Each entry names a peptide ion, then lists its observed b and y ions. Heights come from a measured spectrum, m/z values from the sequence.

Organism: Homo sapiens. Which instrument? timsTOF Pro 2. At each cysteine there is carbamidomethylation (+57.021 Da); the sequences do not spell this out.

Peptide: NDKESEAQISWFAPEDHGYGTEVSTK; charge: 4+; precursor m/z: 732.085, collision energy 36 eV
```
451.6961; 676 <b_8 2+>
508.2382; 647 <b_9 2+>
539.7618; 812 <y_10 2+>
551.7542; 410 <b_10 2+>
574.2467; 374 <b_5>
597.2753; 697 <y_11 2+>
703.2893; 316 <b_6>
710.3230; 345 <y_13 2+>
745.8416; 999 <y_14 2+>
774.3264; 676 <b_7>
819.3757; 755 <y_15 2+>
902.3850; 180 <b_8>
912.4154; 819 <y_16 2+>
941.4575; 295 <y_9>
955.9314; 647 <y_17 2+>
1015.4691; 129 <b_9>
1078.5164; 237 <y_10>
1419.6387; 417 <y_13>
```

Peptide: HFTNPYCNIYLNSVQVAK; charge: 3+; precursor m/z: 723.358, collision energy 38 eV
```
285.1346; 433 <b_2>
317.2183; 138 <y_3>
380.6743; 438 <b_6 2+>
386.1823; 400 <b_3>
445.2769; 457 <y_4>
460.6896; 585 <b_7 2+>
500.2252; 604 <b_4>
511.2875; 109 <y_9 2+>
517.7111; 538 <b_8 2+>
544.3453; 352 <y_5>
574.2531; 342 <b_9 2+>
597.2780; 376 <b_5>
631.3774; 647 <y_6>
704.8663; 423 <y_12 2+>
745.4203; 913 <y_7>
760.3413; 676 <b_6>
812.8643; 385 <b_13 2+>
858.5043; 999 <y_8>
920.3719; 438 <b_7>
1021.5677; 985 <y_9>
1034.4149; 490 <b_8>
1134.6517; 352 <y_10>
1147.4989; 262 <b_9>
1248.6947; 338 <y_11>
1310.5623; 200 <b_10>
```

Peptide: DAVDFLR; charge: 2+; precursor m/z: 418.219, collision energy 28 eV
```
288.2030; 213 <y_2>
401.1667; 18 <b_4>
435.2714; 410 <y_3>
550.2984; 999 <y_4>
649.3668; 868 <y_5>
720.4039; 117 <y_6>
```

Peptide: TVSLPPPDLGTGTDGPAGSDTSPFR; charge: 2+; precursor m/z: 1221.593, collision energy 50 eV
```
401.2395; 733 <b_4>
506.2722; 999 <y_4>
807.4247; 691 <b_8>
920.5088; 96 <b_9>
1522.6769; 96 <y_16>
```

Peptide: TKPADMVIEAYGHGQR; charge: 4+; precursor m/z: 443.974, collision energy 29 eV
```
249.1326; 999 <y_4 2+>
394.6935; 522 <y_7 2+>
493.2548; 469 <b_9 2+>
497.2579; 711 <y_4>
513.2667; 651 <b_5>
515.7569; 235 <y_9 2+>
554.2794; 447 <y_5>
644.3073; 885 <b_6>
707.3452; 560 <b_13 2+>
717.3427; 575 <y_6>
743.3756; 371 <b_7>
788.3798; 318 <y_7>
917.4224; 870 <y_8>
```

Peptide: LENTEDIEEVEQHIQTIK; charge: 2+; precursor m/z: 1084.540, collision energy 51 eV
```
357.1768; 539 <b_3>
361.2445; 749 <y_3>
458.2245; 669 <b_4>
489.3031; 999 <y_4>
587.2672; 679 <b_5>
602.3872; 709 <y_5>
702.2941; 450 <b_6>
739.4461; 809 <y_6>
815.3781; 629 <b_7>
867.5047; 180 <y_7>
944.4207; 859 <b_8>
996.5473; 490 <y_8>
1073.4634; 509 <b_9>
1095.6157; 519 <y_9>
1172.5317; 779 <b_10>
1224.6583; 270 <y_10>
1353.7009; 749 <y_11>
1429.6329; 240 <b_12>
1466.7849; 210 <y_12>
1679.7759; 90 <b_14>
```

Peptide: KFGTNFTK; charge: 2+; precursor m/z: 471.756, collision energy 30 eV
```
248.1605; 614 <y_2>
509.2718; 450 <y_4>
548.2827; 540 <b_5>
667.3409; 729 <y_6>
796.3988; 360 <b_7>
814.4094; 999 <y_7>
```

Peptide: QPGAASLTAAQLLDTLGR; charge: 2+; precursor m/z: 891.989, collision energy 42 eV
```
345.2245; 531 <y_3>
354.1772; 935 <b_4>
425.2143; 733 <b_5>
446.2722; 872 <y_4>
512.2463; 648 <b_6>
561.2991; 839 <y_5>
674.3832; 298 <y_6>
726.3781; 744 <b_8>
787.4672; 489 <y_7>
915.5258; 999 <y_8>
986.5629; 287 <y_9>
996.5109; 468 <b_11>
1057.6000; 298 <y_10>
1158.6477; 393 <y_11>
1271.7318; 372 <y_12>
1358.7638; 414 <y_13>
```

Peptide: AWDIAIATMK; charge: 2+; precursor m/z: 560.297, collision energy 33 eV
```
258.1237; 162 <b_2>
278.1533; 100 <y_2>
373.1506; 200 <b_3>
379.2010; 153 <y_3>
450.2381; 288 <y_4>
486.2347; 39 <b_4>
557.2719; 87 <b_5>
563.3221; 166 <y_5>
634.3593; 422 <y_6>
670.3559; 79 <b_6>
747.4433; 140 <y_7>
862.4703; 999 <y_8>
973.4811; 36 <b_9>
1048.5496; 39 <y_9>
```